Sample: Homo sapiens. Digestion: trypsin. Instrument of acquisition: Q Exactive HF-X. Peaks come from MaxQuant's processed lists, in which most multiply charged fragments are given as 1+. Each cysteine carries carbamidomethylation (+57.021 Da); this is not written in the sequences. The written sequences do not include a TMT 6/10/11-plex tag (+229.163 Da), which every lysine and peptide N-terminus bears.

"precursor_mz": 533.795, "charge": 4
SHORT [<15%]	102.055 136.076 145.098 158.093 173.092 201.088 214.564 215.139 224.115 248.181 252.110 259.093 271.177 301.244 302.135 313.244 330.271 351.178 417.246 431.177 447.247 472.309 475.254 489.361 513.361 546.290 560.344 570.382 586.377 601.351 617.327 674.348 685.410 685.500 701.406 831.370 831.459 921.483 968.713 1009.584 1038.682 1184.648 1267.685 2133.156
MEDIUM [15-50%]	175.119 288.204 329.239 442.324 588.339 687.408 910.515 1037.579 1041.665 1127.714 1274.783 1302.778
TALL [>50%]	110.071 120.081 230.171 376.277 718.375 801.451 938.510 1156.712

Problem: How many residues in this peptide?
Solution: It contains 15 residues.

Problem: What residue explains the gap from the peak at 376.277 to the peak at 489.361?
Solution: The gap is 113.084, which matches leucine or isoleucine (L/I), residue mass 113.084.

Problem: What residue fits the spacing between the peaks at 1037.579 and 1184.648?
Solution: Observed difference: 147.069. Matching residue: phenylalanine (F). Residue mass: 147.068.

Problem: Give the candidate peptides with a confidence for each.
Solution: GMGLVNHVFTEDNLK (very strong, 99%)

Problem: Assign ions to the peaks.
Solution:
102.055  imm(E)
110.071  imm(H)
120.081  imm(F)
224.115  NH-CO internal
230.171  cleaved tag
252.110  NH internal
351.178  VNH internal
376.277  y1
475.254  b3
489.361  y2
560.344  a4
586.377  y3-NH3
588.339  b4
687.408  b5
701.406  y4-NH3
801.451  b6
910.515  a7
921.483  b7-NH3
938.510  b7
1009.584  a8
1037.579  b8
1184.648  b9
1267.685  b10-H2O